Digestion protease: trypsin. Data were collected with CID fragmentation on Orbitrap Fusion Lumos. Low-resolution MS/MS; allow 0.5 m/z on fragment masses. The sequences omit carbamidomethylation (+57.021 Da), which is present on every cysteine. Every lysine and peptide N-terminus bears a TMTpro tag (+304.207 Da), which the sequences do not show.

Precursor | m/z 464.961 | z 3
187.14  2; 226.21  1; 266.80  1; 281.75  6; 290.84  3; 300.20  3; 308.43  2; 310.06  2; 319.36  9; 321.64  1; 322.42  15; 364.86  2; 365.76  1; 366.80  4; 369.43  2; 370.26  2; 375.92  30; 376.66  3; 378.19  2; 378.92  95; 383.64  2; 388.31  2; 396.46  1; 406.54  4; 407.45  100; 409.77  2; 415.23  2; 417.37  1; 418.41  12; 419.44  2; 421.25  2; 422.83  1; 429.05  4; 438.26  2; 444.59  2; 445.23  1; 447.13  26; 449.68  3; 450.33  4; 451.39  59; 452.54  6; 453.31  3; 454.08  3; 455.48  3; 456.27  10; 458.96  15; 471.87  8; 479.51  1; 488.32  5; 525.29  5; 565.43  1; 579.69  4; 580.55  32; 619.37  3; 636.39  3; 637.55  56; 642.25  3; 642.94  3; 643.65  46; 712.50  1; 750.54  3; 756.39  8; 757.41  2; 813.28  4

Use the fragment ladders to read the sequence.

For precursor m/z 464.961 and charge 3+: neutral mass 1391.861 Da.

y series, reading in from the C-terminus, initial value water plus a proton (19.018):
y1 451.39: +432.37 = K(+304.21)
y2 580.55: +129.16 = E
y3 637.55: +57.00 = G
y4 750.54: +112.99 = L/I
From the last y ion to the whole peptide (MH+): 642.33 = a stretch of undetermined residues

b ions read from the N-terminal end; the starting point is a proton (1.007):
b1 418.41: +417.40 = L/I with the terminal +304.21
b3 643.65: +225.24 = a gap consistent with P + Q

The steps fix L<225.24>LGEK, where a mass stands for residues that they leave open. L is written for L/I.

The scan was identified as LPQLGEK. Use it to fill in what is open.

The gap of 225.24 is PQ, calculated 225.111.
Whole peptide: calculated 1391.863 Da, measured 1391.861.

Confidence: confident, 98%
Peak annotations:
319.36  y3^2+
322.42  b3^2+
375.92  y4^2+
378.92  b4^2+
407.45  b5^2+
418.41  b1
419.44  b1 isotope
451.39  y1
452.54  y1 isotope
458.96  prec-H2O^3+
471.87  b6^2+
488.32  y6^2+
580.55  y2
619.37  y3-H2O
637.55  y3
643.65  b3
750.54  y4